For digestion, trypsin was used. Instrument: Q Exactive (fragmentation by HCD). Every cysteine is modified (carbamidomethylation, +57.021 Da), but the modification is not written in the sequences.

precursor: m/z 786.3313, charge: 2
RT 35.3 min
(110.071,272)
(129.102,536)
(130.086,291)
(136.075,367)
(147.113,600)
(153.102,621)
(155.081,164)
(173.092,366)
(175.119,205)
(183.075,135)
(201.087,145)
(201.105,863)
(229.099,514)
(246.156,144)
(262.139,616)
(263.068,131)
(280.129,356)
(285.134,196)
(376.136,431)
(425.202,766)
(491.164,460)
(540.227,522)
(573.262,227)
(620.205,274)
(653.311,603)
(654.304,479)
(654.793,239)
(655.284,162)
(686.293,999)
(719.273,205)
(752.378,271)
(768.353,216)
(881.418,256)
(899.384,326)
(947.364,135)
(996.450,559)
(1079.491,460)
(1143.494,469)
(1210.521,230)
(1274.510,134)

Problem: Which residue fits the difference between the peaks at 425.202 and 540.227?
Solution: With a residue mass of 115.027, aspartate (D) matches the gap of 115.025.

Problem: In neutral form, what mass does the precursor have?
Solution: A neutral mass of 1570.648 Da follows from (m/z − 1.00728) × 2.

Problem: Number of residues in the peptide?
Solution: It has 13 residues.

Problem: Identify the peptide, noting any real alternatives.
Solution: EAPMM[+15.9949]DEVLDYDK
Confidence: very high, 98%

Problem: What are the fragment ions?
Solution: y1-H2O (129.102), y1-NH3 (130.086), imm. Y (136.075), y1 (147.113), a2 (173.092), b2-H2O (183.075), b2 (201.087), int PM-CO (201.105), int PM (229.099), y2 (262.139), int M[+15.9949]D (263.068), b3-H2O (280.129), int PMM[+15.9949] (376.136), y3 (425.202), int PMM[+15.9949]D (491.164), y4 (540.227), int PMM[+15.9949]DE (620.205), y5 (653.311), y11^2+ (686.293), int PMM[+15.9949]DEV (719.273), y6 (752.378), y7 (881.418), y8 (996.450), y9-CH4SO (1079.491), y9 (1143.494), y10-CH4SO (1210.521), y10 (1274.510)